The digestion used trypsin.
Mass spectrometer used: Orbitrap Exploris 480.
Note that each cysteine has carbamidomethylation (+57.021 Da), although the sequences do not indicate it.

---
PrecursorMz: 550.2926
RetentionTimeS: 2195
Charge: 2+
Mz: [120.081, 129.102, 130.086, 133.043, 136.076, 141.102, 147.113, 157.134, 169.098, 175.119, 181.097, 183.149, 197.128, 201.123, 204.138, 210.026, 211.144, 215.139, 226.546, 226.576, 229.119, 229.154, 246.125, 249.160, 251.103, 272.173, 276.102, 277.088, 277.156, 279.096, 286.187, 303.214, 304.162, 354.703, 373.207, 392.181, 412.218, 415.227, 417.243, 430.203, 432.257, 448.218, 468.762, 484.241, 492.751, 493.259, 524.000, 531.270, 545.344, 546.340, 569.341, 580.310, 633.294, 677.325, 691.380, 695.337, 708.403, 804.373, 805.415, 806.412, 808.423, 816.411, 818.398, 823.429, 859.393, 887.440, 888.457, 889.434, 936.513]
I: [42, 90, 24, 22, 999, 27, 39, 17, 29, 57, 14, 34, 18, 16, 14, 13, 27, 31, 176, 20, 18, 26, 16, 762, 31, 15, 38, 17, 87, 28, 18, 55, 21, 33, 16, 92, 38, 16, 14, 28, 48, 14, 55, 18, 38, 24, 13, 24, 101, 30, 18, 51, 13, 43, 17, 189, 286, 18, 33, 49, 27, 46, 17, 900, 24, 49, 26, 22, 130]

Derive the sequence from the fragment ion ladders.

From precursor m/z 550.2926 and charge 2+, the neutral mass comes to 1098.571 Da.

From the C-terminus, the y series, with water plus one proton (19.018) as its origin:
y1 147.113: +128.095 = K
y2 303.214: +156.101 = R
y3 432.257: +129.043 = E
y4 545.344: +113.087 = L/I
y5 708.403: +163.059 = Y
y6 823.429: +115.026 = D
y7 936.513: +113.084 = L/I
MH+ exceeds the last y ion by 163.06, corresponding to Y

b series, reading in from the N-terminus, initial value a proton (1.007):
b2 277.156: +276.149 = a gap that fits L/I + Y (order open)
b3 392.181: +115.025 = D

The matched peptide is YIDYLERK, calculated mass 1098.571 Da. The masses do not tell L from I, so that choice is not read from the ladders.

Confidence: 99%
Interpreted peaks:
129.102,y1-18
130.086,y1-17
136.076,imm Y
147.113,y1
201.123,ID-28 internal
229.119,ID internal
249.160,a2
251.103,DY-28 internal
277.156,b2
279.096,DY internal
286.187,y2-17
303.214,y2
354.703,y5(2+)
392.181,b3
412.218,y6(2+)
415.227,y3-17
432.257,y3
468.762,y7(2+)
545.344,y4
691.380,y5-17
708.403,y5
805.415,y6-18
806.412,y6-17
823.429,y6
936.513,y7